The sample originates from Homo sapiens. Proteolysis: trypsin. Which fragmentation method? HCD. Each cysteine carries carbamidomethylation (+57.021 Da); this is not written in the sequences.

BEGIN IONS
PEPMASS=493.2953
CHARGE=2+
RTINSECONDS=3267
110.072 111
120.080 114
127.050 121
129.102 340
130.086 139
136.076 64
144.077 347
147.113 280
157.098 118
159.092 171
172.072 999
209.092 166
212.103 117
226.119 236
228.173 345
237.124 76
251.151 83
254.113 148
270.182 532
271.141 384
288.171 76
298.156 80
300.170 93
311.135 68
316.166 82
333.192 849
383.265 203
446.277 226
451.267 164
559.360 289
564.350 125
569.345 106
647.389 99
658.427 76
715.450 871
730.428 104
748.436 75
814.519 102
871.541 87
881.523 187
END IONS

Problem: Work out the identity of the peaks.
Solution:
147.11  y1
333.19  y2
446.28  y3
559.36  y4
658.43  y5
715.45  y6
814.52  y7
871.54  y8
172.07  b2
271.14  b3
129.10  y1-H2O
130.09  y1-NH3
316.17  y2-NH3
254.11  b3-NH3
311.14  b4-NH3
144.08  a2
157.10  internal GV
270.18  internal GVL
300.17  internal IW
383.27  internal GVLI
159.09  imm(W)

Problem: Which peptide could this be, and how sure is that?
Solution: NGVGVLIWK [0.99]

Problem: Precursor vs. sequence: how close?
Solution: Calculated m/z: 493.2951; error: +0.4 ppm.